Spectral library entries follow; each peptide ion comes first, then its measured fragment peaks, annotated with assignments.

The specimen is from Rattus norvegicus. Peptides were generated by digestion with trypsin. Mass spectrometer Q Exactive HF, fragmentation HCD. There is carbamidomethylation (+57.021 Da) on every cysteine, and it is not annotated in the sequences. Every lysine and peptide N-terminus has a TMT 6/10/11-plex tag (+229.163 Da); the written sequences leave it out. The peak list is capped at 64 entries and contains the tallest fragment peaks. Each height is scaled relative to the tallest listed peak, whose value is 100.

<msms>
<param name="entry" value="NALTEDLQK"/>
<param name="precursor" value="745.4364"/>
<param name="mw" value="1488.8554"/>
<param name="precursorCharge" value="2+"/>
<mass>110.07 175.12 216.70 216.72 230.17 248.18 273.21 331.22 344.22 345.20 359.21 376.28 381.16 415.25 416.27 430.25 444.27 474.29 475.35 501.29 502.29 504.34 528.34 529.33 565.28 587.26 603.33 617.42 628.38 630.33 631.33 646.32 674.39 700.35 701.37 712.91 713.44 715.88 716.38 717.38 724.43 727.36 728.34 732.45 735.90 736.43 736.93 758.43 798.49 861.48 864.51 873.45 902.56 924.52 962.54 986.53 1017.51 1048.59 1075.63 1114.59 1147.66 1331.72 1332.73 1333.73</mass>
<I>9 8 7 5 45 12 7 4 8 14 15 26 4 10 7 13 15 4 4 10 18 6 9 5 4 5 9 14 6 21 100 9 4 12 4 4 16 4 4 65 5 4 7 5 5 9 13 4 4 4 6 15 4 4 9 4 5 20 4 4 4 5 14 19</I>
<annotation>"" "" "" "" "cleaved tag" "" "" "" "b1" "" "" "y1" "" "b2" "" "" "" "" "" "" "" "y2" "b3" "" "" "" "" "y3" "" "" "" "" "" "" "" "" "" "" "" "" "" "" "" "y4" "" "parent-H2O++" "parent-NH3++" "b5" "" "y5" "" "b6" "" "" "y6" "b7" "" "" "y7" "b8" "" "" "" ""</annotation>
</msms>
Estimated confidence: 99%

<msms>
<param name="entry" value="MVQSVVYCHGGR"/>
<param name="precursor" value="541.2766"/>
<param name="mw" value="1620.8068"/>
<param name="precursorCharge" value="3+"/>
<mass>102.06 104.05 110.07 120.08 136.08 141.10 146.06 169.10 175.12 216.99 217.03 217.51 217.53 217.55 230.17 239.11 248.18 255.15 257.17 299.67 301.21 307.70 311.12 341.22 373.22 376.28 385.20 390.73 427.74 430.24 441.74 446.75 477.25 501.28 513.34 535.62 536.30 544.29 586.25 588.34 598.33 601.31 614.38 650.35 656.38 657.36 669.37 675.37 688.39 702.36 724.91 730.36 740.41 745.42 749.31 774.44 848.38 849.41 877.43 953.50 1008.48 1009.47 1091.49 1109.51</mass>
<I>14 39 100 82 16 9 8 7 13 21 8 7 13 11 37 7 53 9 43 17 6 20 16 9 7 85 13 11 21 10 22 9 17 17 59 9 6 21 9 7 52 15 46 7 16 9 15 17 14 10 6 79 14 13 17 9 15 11 51 7 14 9 7 7</I>
<annotation>"" "immonium M" "immonium H" "" "immonium Y" "" "" "" "y1" "" "" "" "" "" "cleaved tag" "" "" "" "" "" "" "" "" "" "" "" "" "" "" "" "" "" "" "" "" "" "" "" "y5" "b3" "" "" "" "" "" "b4-H2O" "" "b4" "" "" "" "" "" "" "y6" "b5" "y7" "" "" "" "" "" "" ""</annotation>
</msms>
Estimated confidence: 99%